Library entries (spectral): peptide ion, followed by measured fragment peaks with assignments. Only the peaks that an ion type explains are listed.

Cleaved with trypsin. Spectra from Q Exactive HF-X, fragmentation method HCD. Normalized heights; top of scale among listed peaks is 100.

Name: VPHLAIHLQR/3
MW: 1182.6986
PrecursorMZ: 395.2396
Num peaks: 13
86.0967 100 Imm-L/I
110.0712 39 Imm-H
175.1186 14 y_1
277.1632 10 y_4^2
329.8651 26 y_8^3
362.2149 17 y_9^3
416.2606 14 y_3
425.7659 9 y_7^2
494.2954 14 y_8^2
553.3174 7 y_4
666.4002 5 y_5
737.4400 15 y_6
850.5192 7 y_7
Match confidence: 0.99

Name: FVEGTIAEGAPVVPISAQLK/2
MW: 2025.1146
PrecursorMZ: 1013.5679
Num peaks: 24
197.1278 6 int. PV
214.1536 6 int. QL-CO
219.1486 16 a_2
242.1502 6 int. QL
247.1441 9 b_2
286.1382 7 int. VEG
296.1964 9 int. PVV
376.1869 6 b_3
497.2703 9 int. PISAQ
516.2438 19 b_5-H2O
534.2543 11 b_5
546.3188 13 y_5
610.3510 9 int. PISAQL
629.3272 15 b_6-H2O
700.3645 6 b_7-H2O
756.4604 100 y_7
855.5215 11 y_8
957.4534 8 b_10-H2O
975.4738 6 b_10
1051.6490 94 y_10
1179.7083 38 y_12
1308.7678 24 y_13
1379.7922 40 y_14
1492.8611 8 y_15
Match confidence: 0.99